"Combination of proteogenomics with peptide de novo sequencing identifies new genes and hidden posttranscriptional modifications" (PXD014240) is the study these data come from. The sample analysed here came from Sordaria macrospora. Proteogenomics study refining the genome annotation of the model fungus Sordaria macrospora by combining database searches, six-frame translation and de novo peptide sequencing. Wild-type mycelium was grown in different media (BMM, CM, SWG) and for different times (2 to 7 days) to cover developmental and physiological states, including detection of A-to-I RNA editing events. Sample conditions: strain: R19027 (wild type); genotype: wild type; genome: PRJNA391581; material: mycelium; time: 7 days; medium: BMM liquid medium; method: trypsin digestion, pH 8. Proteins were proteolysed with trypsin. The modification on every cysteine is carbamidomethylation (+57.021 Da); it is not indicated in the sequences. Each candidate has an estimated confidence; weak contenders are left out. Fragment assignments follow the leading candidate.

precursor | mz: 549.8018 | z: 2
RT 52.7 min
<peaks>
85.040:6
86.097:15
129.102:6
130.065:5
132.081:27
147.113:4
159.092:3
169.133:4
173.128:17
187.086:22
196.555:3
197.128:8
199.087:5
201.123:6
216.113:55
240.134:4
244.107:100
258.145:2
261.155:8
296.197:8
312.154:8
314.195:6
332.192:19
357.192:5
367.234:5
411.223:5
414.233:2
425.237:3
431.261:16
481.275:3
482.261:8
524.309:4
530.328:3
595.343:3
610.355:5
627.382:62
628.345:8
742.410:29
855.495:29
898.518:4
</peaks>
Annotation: 86.097 = immonium L/I, 129.102 = y1-H2O, 147.113 = y1, 159.092 = immonium W, 169.133 = int. PV-CO, 197.128 = int. PV, 216.113 = a2, 244.107 = b2, 261.155 = y2, 296.197 = int. PVV, 312.154 = int. DPV, 314.195 = y6++, 332.192 = y3, 357.192 = b3, 367.234 = int. PVVA, 411.223 = int. DPVV, 414.233 = y4-NH3, 425.237 = int. LDPV, 431.261 = y4, 481.275 = int. PVVAN, 530.328 = y5, 610.355 = y6-NH3, 627.382 = y6, 742.410 = y7, 855.495 = y8
First choice: GWLDPVVANK - 0.99
Modifications: none | Precursor mass error: +1.9 ppm | Explained intensity: 77% | Bond coverage: 8 of 9 | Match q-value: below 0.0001 | Observed mass: 1097.589 Da | Order not fixed by the main ion series: G1-W2